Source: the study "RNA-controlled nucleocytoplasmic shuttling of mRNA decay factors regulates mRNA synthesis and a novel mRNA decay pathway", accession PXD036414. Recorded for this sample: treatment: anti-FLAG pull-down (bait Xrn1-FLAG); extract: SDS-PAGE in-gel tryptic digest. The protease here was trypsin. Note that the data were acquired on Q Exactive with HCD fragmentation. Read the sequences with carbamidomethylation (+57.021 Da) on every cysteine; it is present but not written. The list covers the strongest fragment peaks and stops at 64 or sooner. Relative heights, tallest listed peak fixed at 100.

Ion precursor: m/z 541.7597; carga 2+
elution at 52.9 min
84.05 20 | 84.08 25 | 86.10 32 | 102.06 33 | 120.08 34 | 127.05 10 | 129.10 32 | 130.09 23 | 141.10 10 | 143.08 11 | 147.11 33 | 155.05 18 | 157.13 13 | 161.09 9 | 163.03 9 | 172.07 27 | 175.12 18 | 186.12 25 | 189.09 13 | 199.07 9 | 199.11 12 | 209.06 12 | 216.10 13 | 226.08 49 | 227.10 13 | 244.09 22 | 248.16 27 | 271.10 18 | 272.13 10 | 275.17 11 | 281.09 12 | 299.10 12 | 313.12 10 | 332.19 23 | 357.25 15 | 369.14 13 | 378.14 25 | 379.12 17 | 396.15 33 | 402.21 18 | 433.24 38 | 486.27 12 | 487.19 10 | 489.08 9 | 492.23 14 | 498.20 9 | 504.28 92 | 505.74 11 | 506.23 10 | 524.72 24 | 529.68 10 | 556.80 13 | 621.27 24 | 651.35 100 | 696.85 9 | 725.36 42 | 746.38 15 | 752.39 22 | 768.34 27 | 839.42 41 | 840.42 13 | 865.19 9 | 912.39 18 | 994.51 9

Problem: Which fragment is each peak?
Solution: 147.11 -> y1 +K, 275.17 -> y3 +GA, 332.19 -> y4 +G, 433.24 -> y5 +T, 504.28 -> y6 +A, 651.35 -> y7 +F, 752.39 -> y8 +T, 839.42 -> y9 +S, 244.09 -> b2 +EN, 129.10 -> y1-H2O, 130.09 -> y1-NH3, 486.27 -> y6-H2O, 226.08 -> b2-H2O, 313.12 -> b3-H2O, 102.06 -> a1, 216.10 -> a2, 161.09 -> int ST-CO, 189.09 -> int ST, 84.05 -> immonium E-H2O, 84.08 -> immonium K-NH3, 120.08 -> immonium F

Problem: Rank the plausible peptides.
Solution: ENSTFATGGAK 0.99